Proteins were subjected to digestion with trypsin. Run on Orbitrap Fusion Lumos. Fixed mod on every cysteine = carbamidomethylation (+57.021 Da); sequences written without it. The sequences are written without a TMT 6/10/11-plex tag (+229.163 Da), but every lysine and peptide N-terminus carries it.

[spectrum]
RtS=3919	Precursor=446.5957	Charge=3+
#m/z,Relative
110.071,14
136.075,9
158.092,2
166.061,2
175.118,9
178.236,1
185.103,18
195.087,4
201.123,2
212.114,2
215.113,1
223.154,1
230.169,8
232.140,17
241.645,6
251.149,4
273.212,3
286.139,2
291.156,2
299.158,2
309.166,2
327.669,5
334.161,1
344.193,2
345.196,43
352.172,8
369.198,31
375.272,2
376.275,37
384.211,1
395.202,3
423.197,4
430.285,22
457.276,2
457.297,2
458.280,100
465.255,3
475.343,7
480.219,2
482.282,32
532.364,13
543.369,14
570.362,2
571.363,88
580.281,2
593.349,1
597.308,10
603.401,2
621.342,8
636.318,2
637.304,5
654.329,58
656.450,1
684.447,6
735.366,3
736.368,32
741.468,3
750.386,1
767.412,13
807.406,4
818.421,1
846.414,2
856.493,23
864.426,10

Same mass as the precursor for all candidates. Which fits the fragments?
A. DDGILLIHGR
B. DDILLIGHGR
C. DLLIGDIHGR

The answer is C.

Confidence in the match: 99%
Fragment matches: 458.280 b2, 571.363 b3, 654.329 y6, 345.196 b1, 482.282 y4, 369.198 y3, 856.493 b6, 430.285 a2, 185.103 y3^2, 232.140 y2, 110.071 immonium H, 543.369 a3, 767.412 y7, 597.308 y5, 175.118 y1, 352.172 y3-NH3, 230.169 intact tag, 241.645 y4^2, 684.447 b4, 637.304 y6-NH3, 327.669 y6^2, 251.149 internal IH, 423.197 internal GDIH, 195.087 internal HG, 741.468 b5, 465.255 y4-NH3, 299.158 y5^2, 636.318 y6-H2O, 286.139 internal IGD, 158.092 y1-NH3, 580.281 y5-NH3, 223.154 internal IH-CO, 656.450 a4, 384.211 y7^2, 215.113 y2-NH3, 750.386 y7-NH3